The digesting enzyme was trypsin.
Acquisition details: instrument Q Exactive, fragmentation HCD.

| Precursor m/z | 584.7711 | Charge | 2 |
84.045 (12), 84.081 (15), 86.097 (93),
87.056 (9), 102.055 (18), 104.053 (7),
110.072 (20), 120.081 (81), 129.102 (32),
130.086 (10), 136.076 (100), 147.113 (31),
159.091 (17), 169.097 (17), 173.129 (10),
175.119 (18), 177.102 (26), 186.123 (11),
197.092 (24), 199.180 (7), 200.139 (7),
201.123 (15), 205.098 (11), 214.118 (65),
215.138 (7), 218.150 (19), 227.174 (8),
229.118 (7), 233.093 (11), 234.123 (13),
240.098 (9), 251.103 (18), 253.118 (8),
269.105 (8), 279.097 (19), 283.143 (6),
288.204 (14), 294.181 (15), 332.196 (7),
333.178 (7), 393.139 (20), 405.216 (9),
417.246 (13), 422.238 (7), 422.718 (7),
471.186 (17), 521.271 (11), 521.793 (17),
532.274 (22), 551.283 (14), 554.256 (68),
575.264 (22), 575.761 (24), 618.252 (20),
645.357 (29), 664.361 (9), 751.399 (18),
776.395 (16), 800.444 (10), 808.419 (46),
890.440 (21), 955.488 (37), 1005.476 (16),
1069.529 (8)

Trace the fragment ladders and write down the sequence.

The precursor appears at m/z 584.7711 with charge 2+; its neutral mass is 1167.528 Da.

y ladder as read from the C-terminus, with water plus a proton (19.018) as the base:
y1 175.119: +156.101 = R
y2 288.204: +113.085 = L/I
y3 417.246: +129.042 = E
y4 532.274: +115.028 = D
y5 645.357: +113.083 = L/I
y6 776.395: +131.038 = M
y7 890.440: +114.045 = N
y8 1005.476: +115.036 = D
How far from the last y ion to MH+? 163.06 = Y

From the N-terminus, the b series, with one proton (1.007) as its origin:
b2 279.097: +278.090 = possibly D + Y, or F + M, or M + M(+15.99) (order not shown)
b3 393.139: +114.042 = N

YDNMLDELR matches; calculated mass 1167.523 Da. These steps cannot tell L from I.

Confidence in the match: secure
Fragment assignments: 84.045: immonium E-H2O | 86.097: immonium L/I | 87.056: immonium N | 102.055: immonium E | 104.053: immonium M | 136.076: immonium Y | 175.119: y1 | 251.103: a2 | 279.097: b2 | 288.204: y2 | 393.139: b3 | 417.246: y3 | 532.274: y4 | 575.761: precursor-H2O 2+ | 645.357: y5 | 776.395: y6 | 890.440: y7 | 1005.476: y8
Looks chimeric with: VNFGSLEQFK, charge 2, m/z 584.80; its peaks: 147.113: y1 | 214.118: b2 | 294.181: y2 | 422.238: y3 | 551.283: y4 | 751.399: y6 | 808.419: y7 | 955.488: y8 | 1069.529: y9